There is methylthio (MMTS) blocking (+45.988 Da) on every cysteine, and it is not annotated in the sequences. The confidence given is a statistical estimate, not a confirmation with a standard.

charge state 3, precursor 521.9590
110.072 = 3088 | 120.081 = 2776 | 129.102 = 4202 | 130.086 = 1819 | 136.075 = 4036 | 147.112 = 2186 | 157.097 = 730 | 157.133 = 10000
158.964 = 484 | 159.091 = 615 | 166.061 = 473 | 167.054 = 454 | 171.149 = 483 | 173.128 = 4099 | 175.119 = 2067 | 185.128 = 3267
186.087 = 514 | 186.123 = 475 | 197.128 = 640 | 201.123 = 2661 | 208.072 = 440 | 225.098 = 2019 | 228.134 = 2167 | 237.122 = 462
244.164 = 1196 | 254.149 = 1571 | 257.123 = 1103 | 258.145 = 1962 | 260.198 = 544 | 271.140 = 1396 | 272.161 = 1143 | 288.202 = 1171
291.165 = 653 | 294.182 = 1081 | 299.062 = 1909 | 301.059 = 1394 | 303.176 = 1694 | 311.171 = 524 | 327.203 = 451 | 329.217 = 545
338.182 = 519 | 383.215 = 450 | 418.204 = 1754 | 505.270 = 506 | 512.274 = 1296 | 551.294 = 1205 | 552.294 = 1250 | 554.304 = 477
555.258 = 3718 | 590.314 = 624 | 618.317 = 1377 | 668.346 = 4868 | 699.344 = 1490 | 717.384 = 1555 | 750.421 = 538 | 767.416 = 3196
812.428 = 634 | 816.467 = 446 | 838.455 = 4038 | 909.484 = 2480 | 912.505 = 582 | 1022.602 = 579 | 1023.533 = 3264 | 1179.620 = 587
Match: AISLGVNAAVIHDAGR
Chance of being right: 99%
Mods: none | Elemental formula: C67H114N22O21 | Calculated mass: 1562.8529 Da | Matched intensity: 63% | Bonds covered: 12 of 15 | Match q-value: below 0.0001 | Species: Saccharomyces cerevisiae
Fragment annotation:
110.07,imm. H
129.10,int. GV-CO
157.10,int. GV
157.13,a2
173.13,int. IS-CO
175.12,y1
185.13,b2
186.09,int. NA
201.12,int. IS
244.16,a3
254.15,b3-H2O
257.12,int. NAA
258.15,int. SLG
271.14,int. GVN
272.16,b3
303.18,y3
418.20,y4
512.27,y10^2
555.26,y5
590.31,y12^2
668.35,y6
767.42,y7
838.46,y8
909.48,y9
1023.53,y10
1179.62,y12

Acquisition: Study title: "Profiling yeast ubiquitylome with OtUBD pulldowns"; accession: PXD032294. Sample origin: Saccharomyces cerevisiae. The sample: material: whole cell lysate, affinity pulldown eluate; medium: YPD; time: mid-exponential phase. Cleaved with trypsin. Acquisition instrument: Q Exactive.